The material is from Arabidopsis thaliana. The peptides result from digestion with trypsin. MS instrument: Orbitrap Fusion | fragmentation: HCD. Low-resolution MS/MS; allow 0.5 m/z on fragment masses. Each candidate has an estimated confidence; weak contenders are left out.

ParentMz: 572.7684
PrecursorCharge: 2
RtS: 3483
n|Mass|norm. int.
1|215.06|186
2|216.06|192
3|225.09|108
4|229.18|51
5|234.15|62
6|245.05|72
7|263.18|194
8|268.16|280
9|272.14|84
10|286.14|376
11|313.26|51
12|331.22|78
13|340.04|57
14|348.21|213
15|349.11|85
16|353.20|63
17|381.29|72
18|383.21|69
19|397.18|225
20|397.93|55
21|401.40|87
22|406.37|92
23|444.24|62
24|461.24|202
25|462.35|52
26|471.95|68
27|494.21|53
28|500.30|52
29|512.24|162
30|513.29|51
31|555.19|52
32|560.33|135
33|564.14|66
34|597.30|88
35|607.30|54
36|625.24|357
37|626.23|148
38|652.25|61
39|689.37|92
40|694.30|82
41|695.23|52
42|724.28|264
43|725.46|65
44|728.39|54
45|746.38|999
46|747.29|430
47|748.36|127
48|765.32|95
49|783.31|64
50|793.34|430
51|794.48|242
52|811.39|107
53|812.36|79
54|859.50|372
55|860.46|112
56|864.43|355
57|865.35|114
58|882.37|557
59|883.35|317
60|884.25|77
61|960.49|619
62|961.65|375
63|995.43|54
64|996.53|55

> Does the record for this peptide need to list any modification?
Modifications to report: none.

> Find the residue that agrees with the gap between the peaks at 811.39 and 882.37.
gap=70.98; residue=alanine (A); residue mass=71.04

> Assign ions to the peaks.
b2 225.09, y2-H2O 245.05, y2 263.18, b3 340.04, b4 397.18, b8²⁺ 406.37, b5-H2O 494.21, b5 512.24, b5 13C 513.29, a6 597.30, b6-H2O 607.30, b6 625.24, b6 13C 626.23, b7 724.28, b7 13C 725.46, y7 748.36, a8 783.31, b8-H2O 793.34, b8-H2O 13C 794.48, b8 811.39, b9-H2O 864.43, b9-H2O 13C 865.35, b9 882.37, b9 13C 883.35, b10 995.43

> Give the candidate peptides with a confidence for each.
SHDGDIVSAIM
Est. probability: 99%

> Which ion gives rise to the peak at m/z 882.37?
The peak at m/z 882.37 is assigned to b9, which represents the first 9 residues (SHDGDIVSA), charge 1+.